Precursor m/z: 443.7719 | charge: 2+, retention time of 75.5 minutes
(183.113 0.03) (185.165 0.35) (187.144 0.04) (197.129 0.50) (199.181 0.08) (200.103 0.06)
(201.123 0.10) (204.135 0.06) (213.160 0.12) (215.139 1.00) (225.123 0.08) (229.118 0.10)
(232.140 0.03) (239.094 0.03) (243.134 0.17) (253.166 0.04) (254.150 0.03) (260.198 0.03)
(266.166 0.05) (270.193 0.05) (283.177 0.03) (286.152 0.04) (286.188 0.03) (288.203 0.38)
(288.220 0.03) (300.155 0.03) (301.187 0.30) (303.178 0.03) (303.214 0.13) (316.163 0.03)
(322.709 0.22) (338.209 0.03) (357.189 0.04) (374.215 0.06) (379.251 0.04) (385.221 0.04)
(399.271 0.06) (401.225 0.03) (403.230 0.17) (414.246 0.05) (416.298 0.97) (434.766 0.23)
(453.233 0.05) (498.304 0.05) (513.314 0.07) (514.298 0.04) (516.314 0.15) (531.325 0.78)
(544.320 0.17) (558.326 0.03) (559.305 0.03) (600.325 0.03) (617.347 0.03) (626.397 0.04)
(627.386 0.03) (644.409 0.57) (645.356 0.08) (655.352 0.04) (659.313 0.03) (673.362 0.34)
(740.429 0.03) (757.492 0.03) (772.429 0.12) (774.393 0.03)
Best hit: ELLDIRK - secure
Mods: none
Calculated monoisotopic mass: 885.5284 Da
Mass error: +1.0 ppm
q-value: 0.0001
Source protein: Polyphosphate kinase-2-related domain-containing protein (CT1082, Q8KDG8)
Position in protein: 279-285
Observed mass: 885.529 Da
Order not shown by the fragments: none
Fragment assignments:
mz,ion
201.123,internal LD-CO
215.139,a2
225.123,b2-H2O
229.118,internal LD
243.134,b2
266.166,y4^2+
270.193,internal IR
286.188,y2-NH3
303.214,y2
322.709,y5^2+
338.209,b3-H2O
379.251,y6^2+
385.221,internal DIR
399.271,y3-NH3
416.298,y3
434.766,precursor-H2O^2+
453.233,b4-H2O
498.304,internal LDIR
513.314,y4-H2O
514.298,y4-NH3
531.325,y4
626.397,y5-H2O
627.386,y5-NH3
644.409,y5
740.429,b6
757.492,y6

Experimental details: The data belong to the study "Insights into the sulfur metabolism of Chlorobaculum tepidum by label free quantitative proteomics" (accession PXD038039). Derived from Chlorobaculum tepidum TLS. Sample conditions: material: whole cell lysate; time: 40 hours post incubation. The peptides come from proteins digested with trypsin. How were the ions fragmented? By HCD.